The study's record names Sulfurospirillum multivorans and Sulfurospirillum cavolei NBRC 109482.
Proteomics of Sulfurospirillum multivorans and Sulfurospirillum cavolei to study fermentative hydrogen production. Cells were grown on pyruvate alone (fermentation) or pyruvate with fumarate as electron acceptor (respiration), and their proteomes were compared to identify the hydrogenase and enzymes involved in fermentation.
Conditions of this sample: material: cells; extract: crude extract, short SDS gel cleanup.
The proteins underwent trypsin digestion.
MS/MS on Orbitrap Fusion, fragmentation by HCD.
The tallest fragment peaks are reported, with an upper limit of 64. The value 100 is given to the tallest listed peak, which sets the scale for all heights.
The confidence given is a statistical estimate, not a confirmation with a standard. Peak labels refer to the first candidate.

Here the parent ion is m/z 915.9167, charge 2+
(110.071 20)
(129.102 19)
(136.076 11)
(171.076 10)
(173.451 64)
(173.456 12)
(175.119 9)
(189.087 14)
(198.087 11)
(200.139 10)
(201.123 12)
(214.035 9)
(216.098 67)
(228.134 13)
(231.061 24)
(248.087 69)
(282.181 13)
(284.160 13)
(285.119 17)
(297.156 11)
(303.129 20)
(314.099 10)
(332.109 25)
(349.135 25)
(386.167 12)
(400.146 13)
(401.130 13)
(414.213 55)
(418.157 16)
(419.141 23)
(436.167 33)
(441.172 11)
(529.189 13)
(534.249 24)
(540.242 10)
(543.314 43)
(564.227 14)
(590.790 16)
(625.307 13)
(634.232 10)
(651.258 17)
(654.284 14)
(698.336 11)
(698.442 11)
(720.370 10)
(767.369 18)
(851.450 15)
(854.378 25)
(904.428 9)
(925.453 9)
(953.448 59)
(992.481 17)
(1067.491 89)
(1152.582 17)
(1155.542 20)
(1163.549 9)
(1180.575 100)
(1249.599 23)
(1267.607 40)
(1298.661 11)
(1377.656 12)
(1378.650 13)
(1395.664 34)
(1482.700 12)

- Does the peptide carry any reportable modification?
  None to report.

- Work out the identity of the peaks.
  248.087: y2 | 349.135: y3 | 436.167: y4 | 564.227: y5 | 651.258: y6 | 414.213: b3 | 625.307: b5 | 854.378: b7 | 953.448: b8 | 1067.491: b9 | 534.249: b9^2+ | 1180.575: b10 | 590.790: b10^2+ | 1267.607: b11 | 1395.664: b12 | 698.336: b12^2+ | 1482.700: b13 | 231.061: y2-NH3 | 332.109: y3-NH3 | 418.157: y4-H2O | 419.141: y4-NH3 | 634.232: y6-NH3 | 1163.549: b10-NH3 | 1249.599: b11-H2O | 1377.656: b12-H2O | 1378.650: b12-NH3 | 925.453: a8 | 1152.582: a10 | 171.076: internal-ST-H2O | 189.087: internal-ST | 198.087: internal-SQ-H2O | 200.139: internal-NL-CO | 201.123: internal-LS | 216.098: internal-SQ | 228.134: internal-NL | 285.119: internal-SQS-H2O | 303.129: internal-SQS | 441.172: internal-PNND | 540.242: internal-PNNDV | 654.284: internal-PNNDVN | 110.071: immonium H | 136.076: immonium Y

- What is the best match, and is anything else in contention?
  YLHPNNDVNLSQSTND
Confidence: 0.99

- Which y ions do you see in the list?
  y2, y3, y4, y5 and y6.